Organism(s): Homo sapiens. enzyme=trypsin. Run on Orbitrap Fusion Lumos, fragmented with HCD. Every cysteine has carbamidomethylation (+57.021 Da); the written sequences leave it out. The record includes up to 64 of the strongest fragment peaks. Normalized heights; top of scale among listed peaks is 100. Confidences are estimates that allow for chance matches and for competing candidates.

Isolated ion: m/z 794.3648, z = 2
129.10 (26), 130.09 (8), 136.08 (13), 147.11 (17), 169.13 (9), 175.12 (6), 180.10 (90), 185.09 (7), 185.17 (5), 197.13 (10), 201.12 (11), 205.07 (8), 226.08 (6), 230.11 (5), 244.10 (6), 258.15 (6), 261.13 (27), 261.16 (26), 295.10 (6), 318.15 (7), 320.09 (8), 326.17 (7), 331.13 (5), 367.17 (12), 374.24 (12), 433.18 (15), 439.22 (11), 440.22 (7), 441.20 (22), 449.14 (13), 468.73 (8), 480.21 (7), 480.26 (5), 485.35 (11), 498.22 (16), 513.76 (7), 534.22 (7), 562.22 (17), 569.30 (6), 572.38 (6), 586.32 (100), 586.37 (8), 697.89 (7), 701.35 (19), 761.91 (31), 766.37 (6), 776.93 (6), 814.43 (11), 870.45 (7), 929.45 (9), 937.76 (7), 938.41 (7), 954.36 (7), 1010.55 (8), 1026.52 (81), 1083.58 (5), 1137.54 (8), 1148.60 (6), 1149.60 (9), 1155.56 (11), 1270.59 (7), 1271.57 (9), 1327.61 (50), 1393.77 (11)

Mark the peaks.
y5 = 586.32; y9 = 1026.52; y12 = 1327.61; b2 = 261.13; y2 = 261.16; y1-18 = 129.10; int(PDLD) = 441.20; y6 = 701.35; y1 = 147.11; b5 = 562.22; b5-64 = 498.22; b4 = 433.18; int(M[Oxidation]GDE) = 449.14; y3 = 374.24; y10 = 1155.56; y7 = 814.43; b2-64 = 197.13; y8 = 929.45; int(M[Oxidation]GD) = 320.09; y10-18 = 1137.54; int(M[Oxidation]G) = 205.07; y1-17 = 130.09; int(PDIN) = 440.22; int(PDL) = 326.17; a5 = 534.22; b9-64 = 938.41; b3 = 318.15; y9^2 = 513.76; y11 = 1270.59; y5-17 = 569.30

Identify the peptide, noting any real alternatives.
LM[Oxidation]GDEPDLDPDINK
Chance of being right: 99%
Lower-ranked matches: -